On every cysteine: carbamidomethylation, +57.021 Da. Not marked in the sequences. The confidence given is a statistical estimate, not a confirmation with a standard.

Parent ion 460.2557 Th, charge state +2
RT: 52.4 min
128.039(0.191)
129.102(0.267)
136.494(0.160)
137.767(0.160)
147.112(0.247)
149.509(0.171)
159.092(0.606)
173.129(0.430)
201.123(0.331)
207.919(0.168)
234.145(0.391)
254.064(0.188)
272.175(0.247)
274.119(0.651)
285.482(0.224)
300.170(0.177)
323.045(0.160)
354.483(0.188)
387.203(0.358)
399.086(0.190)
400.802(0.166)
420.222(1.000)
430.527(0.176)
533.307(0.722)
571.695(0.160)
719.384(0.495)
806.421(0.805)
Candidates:
* ISWIWSK	0.99
Modifications: none | Monoisotopic mass: 918.4963 Da | Precursor error: +0.6 ppm | Intensity explained: 75% | Bond coverage: 6 of 6 | Order not fixed by the main ion series: none
Annotation:
mz,ion
147.112,y1
234.145,y2
420.222,y3
533.307,y4
719.384,y5
806.421,y6
201.123,b2
387.203,b3
129.102,y1-H2O
173.129,a2
272.175,int. WI-CO
274.119,int. SW
300.170,int. WI
159.092,imm. W

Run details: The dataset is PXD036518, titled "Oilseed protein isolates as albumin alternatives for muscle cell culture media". Experimental condition: organism: Brassica napus; material: rapeseed protein isolate; extract: alkaline extraction, acid precipitation, soluble at pH 7.2, ultrafiltration 3 kDa. Protease for the digest: trypsin. Recorded with HCD fragmentation (instrument: Orbitrap Exploris 480).